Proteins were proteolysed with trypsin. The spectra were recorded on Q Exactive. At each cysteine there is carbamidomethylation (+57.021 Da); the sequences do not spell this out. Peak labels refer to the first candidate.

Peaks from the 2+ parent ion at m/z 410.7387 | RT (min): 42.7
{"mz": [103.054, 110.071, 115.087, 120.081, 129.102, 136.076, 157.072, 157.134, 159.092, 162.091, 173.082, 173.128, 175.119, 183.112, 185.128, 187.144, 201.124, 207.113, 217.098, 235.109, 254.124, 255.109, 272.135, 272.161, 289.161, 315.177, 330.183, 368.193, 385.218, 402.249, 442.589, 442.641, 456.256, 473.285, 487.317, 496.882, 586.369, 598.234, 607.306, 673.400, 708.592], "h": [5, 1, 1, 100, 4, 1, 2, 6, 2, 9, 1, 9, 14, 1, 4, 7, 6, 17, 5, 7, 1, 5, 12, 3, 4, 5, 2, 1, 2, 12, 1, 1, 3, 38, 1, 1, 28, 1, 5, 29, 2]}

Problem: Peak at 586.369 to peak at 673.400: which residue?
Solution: The two peaks differ by 87.031; this matches serine (S), residue mass 87.032.

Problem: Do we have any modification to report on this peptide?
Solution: No, there is none to report.

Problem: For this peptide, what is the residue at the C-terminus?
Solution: R = arginine.

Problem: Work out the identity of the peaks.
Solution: imm F at 120.081, int. IA-CO at 157.134, int. SI-CO at 173.128, y_1+ at 175.119, int. SI-H2O at 183.112, int. IA at 185.128, int. SI at 201.124, a_2+ at 207.113, b_2-H2O+ at 217.098, b_2+ at 235.109, y_2-NH3+ at 272.135, int. SIA at 272.161, y_2+ at 289.161, b_3-H2O+ at 330.183, y_3-NH3+ at 385.218, y_3+ at 402.249, y_4-NH3+ at 456.256, y_4+ at 473.285, y_5+ at 586.369, y_6+ at 673.400

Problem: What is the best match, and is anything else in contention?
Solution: FSIAINR (high)

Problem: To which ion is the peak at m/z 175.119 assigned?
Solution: The peak at m/z 175.119 comes from y_1+, that is, the last residue (R), charge 1+.